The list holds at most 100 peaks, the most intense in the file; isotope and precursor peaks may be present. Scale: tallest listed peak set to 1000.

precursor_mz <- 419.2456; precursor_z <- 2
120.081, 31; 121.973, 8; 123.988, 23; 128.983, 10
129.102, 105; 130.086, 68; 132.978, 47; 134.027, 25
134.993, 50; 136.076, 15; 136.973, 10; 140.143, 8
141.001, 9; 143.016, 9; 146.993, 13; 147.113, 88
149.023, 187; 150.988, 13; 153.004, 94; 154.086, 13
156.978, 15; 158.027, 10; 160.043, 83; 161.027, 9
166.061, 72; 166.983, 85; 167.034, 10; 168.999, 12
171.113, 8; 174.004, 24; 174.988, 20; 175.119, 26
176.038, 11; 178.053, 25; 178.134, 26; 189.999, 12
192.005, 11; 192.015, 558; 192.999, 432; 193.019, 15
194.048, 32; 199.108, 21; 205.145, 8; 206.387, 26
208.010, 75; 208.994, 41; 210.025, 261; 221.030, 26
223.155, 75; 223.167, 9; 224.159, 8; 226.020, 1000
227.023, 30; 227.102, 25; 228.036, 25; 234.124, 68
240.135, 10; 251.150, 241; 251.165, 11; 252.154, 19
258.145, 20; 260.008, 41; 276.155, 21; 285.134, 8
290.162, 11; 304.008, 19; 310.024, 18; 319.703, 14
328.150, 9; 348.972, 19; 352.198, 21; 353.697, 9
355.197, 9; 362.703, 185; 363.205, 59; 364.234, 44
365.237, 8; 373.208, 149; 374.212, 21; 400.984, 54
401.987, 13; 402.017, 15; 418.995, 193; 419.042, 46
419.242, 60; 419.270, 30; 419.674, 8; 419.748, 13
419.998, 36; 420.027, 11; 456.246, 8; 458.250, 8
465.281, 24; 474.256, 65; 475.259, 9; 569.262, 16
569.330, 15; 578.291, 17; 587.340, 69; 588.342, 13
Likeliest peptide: LHITPEK (confident, 99%)
PTMs: none | Molecular formula: C38H64N10O11 | Precursor mass error: +1.2 ppm | Explained intensity: 25% | Bonds covered: 6 of 6 | Source protein: Phosphatidylinositol-3-phosphatase SAC1 (SACM1L, Q9NTJ5) | Protein positions: 11-17 | Order not fixed by the main ion series: none
Fragment assignments:
y1-18	129.102
y1-17	130.086
y1	147.113
a2	223.155
a2 isotope	224.159
b2	251.150
b2 isotope	252.154
y2-18	258.145
y2	276.155
int. TPE	328.150
int. HIT	352.198
y6-18(2+)	353.697
y3-18	355.197
y6(2+)	362.703
y6(2+) isotope	363.205
b3	364.234
b3 isotope	365.237
y3	373.208
y3 isotope	374.212
parent(2+)	419.242
parent(2+) isotope	419.748
y4-18	456.246
b4	465.281
y4	474.256
y4 isotope	475.259
y5-18	569.330
y5	587.340
y5 isotope	588.342

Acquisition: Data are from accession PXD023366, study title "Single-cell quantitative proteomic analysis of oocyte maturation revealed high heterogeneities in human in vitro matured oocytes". This sample is of Homo sapiens origin. Sample conditions: material: oocyte (single cell); time: germinal vesicle stage; treatment: none (immature). Enzymatic digestion was performed using trypsin. These are HCD spectra acquired on Q Exactive HF.